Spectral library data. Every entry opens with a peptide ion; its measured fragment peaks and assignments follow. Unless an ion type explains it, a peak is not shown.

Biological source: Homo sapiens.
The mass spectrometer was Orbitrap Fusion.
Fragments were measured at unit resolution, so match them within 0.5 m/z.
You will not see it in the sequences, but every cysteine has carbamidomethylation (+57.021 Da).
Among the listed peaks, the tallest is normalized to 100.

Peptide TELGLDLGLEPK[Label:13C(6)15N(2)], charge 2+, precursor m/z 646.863
137.13; 10 y1-H2O
155.12; 10 y1
203.13; 93 a2
213.17; 4 b2-H2O
231.06; 100 b2
234.16; 10 y2-H2O
252.17; 59 y2
326.11; 4 b3-H2O
344.12; 7 b3
363.17; 22 y3-H2O
381.19; 11 y3
383.14; 4 b4-H2O
401.22; 6 b4
494.26; 5 y4
551.28; 25 y5
552.26; 6 y5 M+1
664.41; 23 y6
665.40; 9 y6 M+1
779.41; 30 y7
780.39; 15 y7 M+1
892.45; 12 y8
893.43; 6 y8 M+1
949.52; 50 y9
950.49; 30 y9 M+1
1062.59; 38 y10
1063.58; 25 y10 M+1
Confidence: near certain

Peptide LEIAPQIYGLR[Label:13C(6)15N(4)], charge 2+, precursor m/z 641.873
136.03; 25 Y immonium
185.10; 24 y1
215.08; 41 a2
226.06; 18 b2-NH3
243.09; 78 b2
339.17; 7 b3-NH3
355.25; 6 y3
356.19; 16 b3
428.64; 21 y7++
496.36; 6 a5
518.20; 22 y4
631.32; 17 y5
759.37; 9 y6
856.42; 100 y7
857.41; 37 y7 M+1
927.46; 40 y8
928.49; 19 b8
1040.56; 28 y9
1041.48; 17 y9 M+1
Confidence: near certain

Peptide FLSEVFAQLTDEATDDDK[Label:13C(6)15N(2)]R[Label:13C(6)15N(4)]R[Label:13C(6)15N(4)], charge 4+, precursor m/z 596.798
185.16; 68 y1
233.11; 46 a2
261.10; 21 b2
348.21; 19 b3
417.00; 19 y6++ or y10+++
487.34; 26 y3
567.39; 56 y9++
576.16; 24 b5
602.41; 18 y4
624.93; 54 y10++
675.43; 100 y11++
717.36; 17 y5
732.03; 73 y12++
831.56; 24 y14++
905.12; 26 y15++
Confidence: near certain

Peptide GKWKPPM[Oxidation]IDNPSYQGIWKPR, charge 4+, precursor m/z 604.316
156.99; 21 y1-H2O
159.03; 33 W immonium
169.01; 23 b2-NH3
175.09; 48 y1
186.11; 53 b2
272.15; 83 y2
400.23; 40 y3
411.27; 20 y10+++
478.21; 19 b8++
586.32; 92 y4
592.39; 26 b10++
616.26; 60 y10++
673.33; 20 y11++
699.36; 24 y5
756.45; 100 y6
757.43; 50 y6 M+1
841.41; 23 b7
867.45; 23 y7-NH3
884.45; 50 y7
1047.47; 41 y8
1048.53; 23 y8 M+1
1134.51; 28 y9
1231.54; 24 y10
1232.55; 20 y10 M+1
Confidence: very likely
Other candidates: GKW[Oxidation]KPPMIDNPSYQGIWKPR (long shot)

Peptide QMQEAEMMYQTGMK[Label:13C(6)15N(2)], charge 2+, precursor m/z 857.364
155.10; 37 y1
242.11; 52 b2-H2O
260.08; 39 b2
343.16; 58 y3
371.11; 95 b3-NH3
444.22; 97 y4
499.20; 28 b4-H2O
500.15; 62 b4-NH3
571.19; 37 b5-NH3
572.21; 67 y5
735.38; 78 y6
830.31; 40 b7-H2O
848.52; 69 parent-H2O++
866.37; 66 y7
997.38; 100 y8
998.31; 31 y8 M+1
1126.43; 78 y9
1127.43; 27 y9 M+1
1197.46; 70 y10
1198.44; 41 y10 M+1
1326.47; 48 y11
1327.46; 28 y11 M+1
1437.51; 29 y12-NH3
Confidence: near certain

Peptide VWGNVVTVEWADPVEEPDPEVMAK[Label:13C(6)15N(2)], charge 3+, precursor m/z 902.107
159.05; 47 W immonium
226.11; 16 y2
258.13; 13 a2
286.09; 18 b2
357.14; 26 y3
439.16; 14 b4-H2O or y4-NH3
456.25; 29 y4
457.17; 31 b4
458.10; 13 b4 M+1
528.24; 16 a5
538.27; 12 b5-H2O
556.25; 26 b5
655.38; 15 b6
682.36; 100 y6
683.33; 46 y6 M+1
738.42; 13 b7-H2O
894.38; 72 y8
895.36; 50 y8 M+1
1023.39; 24 y9
1024.41; 11 y9 M+1
1134.44; 12 y10-H2O
1152.46; 32 y10
1153.45; 28 y10 M+1
1348.56; 27 y12
1349.58; 25 y12 M+1
Confidence: near certain